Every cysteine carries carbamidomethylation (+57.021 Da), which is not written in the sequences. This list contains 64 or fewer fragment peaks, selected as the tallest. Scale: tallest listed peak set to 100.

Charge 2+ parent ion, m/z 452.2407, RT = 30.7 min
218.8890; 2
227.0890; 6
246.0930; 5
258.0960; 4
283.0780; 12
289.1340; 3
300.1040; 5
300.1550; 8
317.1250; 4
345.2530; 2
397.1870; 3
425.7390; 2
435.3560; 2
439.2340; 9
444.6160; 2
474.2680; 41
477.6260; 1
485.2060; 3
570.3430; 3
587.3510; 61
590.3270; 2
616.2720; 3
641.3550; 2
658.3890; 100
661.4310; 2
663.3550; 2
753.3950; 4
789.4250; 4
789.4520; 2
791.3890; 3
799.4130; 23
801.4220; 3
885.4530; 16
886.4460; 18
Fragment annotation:
658.3890	y6
587.3510	y5
474.2680	y4
300.1550	LGE internal
246.0930	b2
300.1040	b3-NH3
317.1250	b3
789.4250	y7
289.1340	a3
616.2720	b6
641.3550	y6-NH3
Sequence: NMALGELR (prob. 99%)
Molecular formula: C37H66N12O12S | Calculated monoisotopic mass: 902.4644 Da | Explained intensity: 65% | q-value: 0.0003 | Source protein: Uncharacterized protein (CHLRE_12g509750v5, A8IKI9) | Position in protein: 404-411 | Protein's organism: Chlamydomonas reinhardtii | Measured neutral mass: 902.467 Da | Order taken from the database: G5-E6, L7-R8

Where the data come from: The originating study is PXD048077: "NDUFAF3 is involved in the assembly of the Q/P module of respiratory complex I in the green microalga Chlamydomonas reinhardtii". The origin of the sample is Chlamydomonas reinhardtii. Recorded for this sample: material: purified mitochondria; extract: immunoprecipitation eluate. Enzymatic digestion was performed using trypsin. MS used: Q Exactive.